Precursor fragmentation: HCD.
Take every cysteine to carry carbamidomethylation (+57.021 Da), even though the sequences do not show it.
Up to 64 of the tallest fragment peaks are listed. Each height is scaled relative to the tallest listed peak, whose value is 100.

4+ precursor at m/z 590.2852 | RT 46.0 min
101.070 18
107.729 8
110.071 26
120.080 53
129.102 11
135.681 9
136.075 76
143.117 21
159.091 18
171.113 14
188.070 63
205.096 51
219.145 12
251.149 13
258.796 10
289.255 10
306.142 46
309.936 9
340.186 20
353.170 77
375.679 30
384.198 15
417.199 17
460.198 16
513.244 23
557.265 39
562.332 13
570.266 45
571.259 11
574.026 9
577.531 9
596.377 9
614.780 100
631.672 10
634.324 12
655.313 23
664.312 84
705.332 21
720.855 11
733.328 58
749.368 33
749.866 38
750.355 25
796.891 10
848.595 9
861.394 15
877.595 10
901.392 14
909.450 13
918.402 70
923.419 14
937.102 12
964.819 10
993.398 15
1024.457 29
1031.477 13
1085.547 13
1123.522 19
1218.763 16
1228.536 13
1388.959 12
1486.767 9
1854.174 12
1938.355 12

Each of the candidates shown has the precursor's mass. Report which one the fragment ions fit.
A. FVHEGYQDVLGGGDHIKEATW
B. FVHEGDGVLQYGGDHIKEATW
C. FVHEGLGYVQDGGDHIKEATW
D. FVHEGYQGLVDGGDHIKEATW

Which one? D, FVHEGYQGLVDGGDHIKEATW. Matches (b and y ions) = 10 for A, 7 for B, 9 for C and 16 for D.

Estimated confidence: very strong, 99%
Assigned peaks: 614.78 y11^2; 664.31 y12^2; 136.08 imm. Y; 918.40 b8; 733.33 b6; 120.08 imm. F; 205.10 y1; 306.14 y2; 570.27 b5; 557.27 y10^2; 749.87 y14^2 M+1; 749.37 y14^2; 110.07 imm. H; 513.24 b4; 655.31 y12-H2O^2; 143.12 int. GL-CO; 705.33 a6; 159.09 imm. W; 101.07 imm. Q; 384.20 b3; 861.39 b7; 901.39 b8-NH3; 923.42 y17^2; 171.11 int. GL; 1228.54 y11; 1031.48 b9; 251.15 int. HI; 219.15 a2; 634.32 y5; 720.86 y13^2